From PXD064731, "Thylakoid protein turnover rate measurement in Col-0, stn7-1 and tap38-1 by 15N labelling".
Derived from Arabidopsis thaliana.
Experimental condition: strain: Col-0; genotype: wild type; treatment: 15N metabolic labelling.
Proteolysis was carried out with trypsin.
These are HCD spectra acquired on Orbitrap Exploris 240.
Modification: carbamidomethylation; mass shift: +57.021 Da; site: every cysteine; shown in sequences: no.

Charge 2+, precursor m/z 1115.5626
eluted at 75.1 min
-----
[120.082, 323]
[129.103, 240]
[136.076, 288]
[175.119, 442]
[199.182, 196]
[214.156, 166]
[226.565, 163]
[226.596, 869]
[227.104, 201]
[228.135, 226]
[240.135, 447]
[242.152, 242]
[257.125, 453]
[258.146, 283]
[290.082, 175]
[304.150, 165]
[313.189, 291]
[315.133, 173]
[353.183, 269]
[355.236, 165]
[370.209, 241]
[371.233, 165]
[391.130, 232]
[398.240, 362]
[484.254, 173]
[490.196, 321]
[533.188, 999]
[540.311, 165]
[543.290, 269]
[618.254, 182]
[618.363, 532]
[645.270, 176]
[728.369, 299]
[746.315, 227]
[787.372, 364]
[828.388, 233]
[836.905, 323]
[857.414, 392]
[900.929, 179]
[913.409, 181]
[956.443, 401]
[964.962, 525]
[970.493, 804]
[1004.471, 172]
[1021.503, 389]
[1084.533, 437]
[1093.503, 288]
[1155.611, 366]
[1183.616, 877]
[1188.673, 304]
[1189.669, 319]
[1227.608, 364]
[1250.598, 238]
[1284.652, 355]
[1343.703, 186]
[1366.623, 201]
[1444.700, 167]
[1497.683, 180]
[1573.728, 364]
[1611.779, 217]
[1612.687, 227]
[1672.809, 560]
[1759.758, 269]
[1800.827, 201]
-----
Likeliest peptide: GRDTLGQEINVTCEVQQLLG
Conf.: confident, 99%
Not ruled out: none in contention
Precursor error: +2.1 ppm
Backbone bonds with an ion: 13 of 19
Source protein: ATP synthase subunit beta, chloroplastic (atpB, P19366)
Taxon: Arabidopsis thaliana
Measured neutral mass: 2229.111 Da
Order not shown by the fragments: G1-L5, G6-Q7, L19-G20
Identified fragments:
- 543.29: b5
- 728.37: b7
- 857.41: b8
- 970.49: b9
- 1084.53: b10
- 1183.62: b11
- 1284.65: b12
- 1444.70: b13
- 1573.73: b14
- 787.37: b14 2+
- 1672.81: b15
- 836.91: b15 2+
- 1800.83: b16
- 900.93: b16 2+
- 964.96: b17 2+
- 1021.50: b18 2+
- 828.39: b15-NH3 2+
- 956.44: b17-NH3 2+
- 1155.61: a11
- 315.13: internal-GQE
- 355.24: internal-QLL
- 370.21: internal-QQL
- 391.13: internal-TCE
- 490.20: internal-VTCE